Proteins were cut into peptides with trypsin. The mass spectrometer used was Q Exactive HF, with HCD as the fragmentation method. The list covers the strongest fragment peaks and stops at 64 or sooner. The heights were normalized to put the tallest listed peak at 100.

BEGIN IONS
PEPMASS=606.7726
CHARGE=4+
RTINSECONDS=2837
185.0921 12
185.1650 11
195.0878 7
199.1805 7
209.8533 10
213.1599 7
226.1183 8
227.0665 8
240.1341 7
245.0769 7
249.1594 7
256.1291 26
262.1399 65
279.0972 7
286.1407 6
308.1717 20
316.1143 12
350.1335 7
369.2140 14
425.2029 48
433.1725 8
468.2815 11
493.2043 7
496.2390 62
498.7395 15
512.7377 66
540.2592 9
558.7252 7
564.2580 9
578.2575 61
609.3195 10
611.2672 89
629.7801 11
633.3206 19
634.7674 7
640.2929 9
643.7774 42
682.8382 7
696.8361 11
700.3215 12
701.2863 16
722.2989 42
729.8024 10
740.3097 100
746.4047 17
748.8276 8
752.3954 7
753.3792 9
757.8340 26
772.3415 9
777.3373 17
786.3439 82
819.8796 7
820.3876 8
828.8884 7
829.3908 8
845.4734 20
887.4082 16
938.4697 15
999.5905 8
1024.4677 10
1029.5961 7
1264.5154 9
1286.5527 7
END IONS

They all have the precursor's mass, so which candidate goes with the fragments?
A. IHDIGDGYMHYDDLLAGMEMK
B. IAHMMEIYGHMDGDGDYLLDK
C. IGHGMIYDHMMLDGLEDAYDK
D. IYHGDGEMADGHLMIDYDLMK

Option C. For the b and y ions, the match counts are 2 for A, 1 for B, 16 for C and 0 for D.

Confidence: 99%
Ions assigned: internal GH = 195.0878 | internal ED-H2O = 227.0665 | internal ED = 245.0769 | y2+ = 262.1399 | internal YD = 279.0972 | internal LDG = 286.1407 | b3+ = 308.1717 | internal EDA = 316.1143 | internal DAY = 350.1335 | y3+ = 425.2029 | b5+ = 496.2390 | b9++ = 512.7377 | b10++ = 578.2575 | b6+ = 609.3195 | y5+ = 611.2672 | b11-H2O++ = 634.7674 | b11++ = 643.7774 | b12++ = 700.3215 | y6-H2O+ = 722.2989 | y6+ = 740.3097 | b13-H2O++ = 748.8276 | b13++ = 757.8340 | b14-H2O++ = 777.3373 | b14++ = 786.3439 | b8+ = 887.4082 | b9+ = 1024.4677 | b11+ = 1286.5527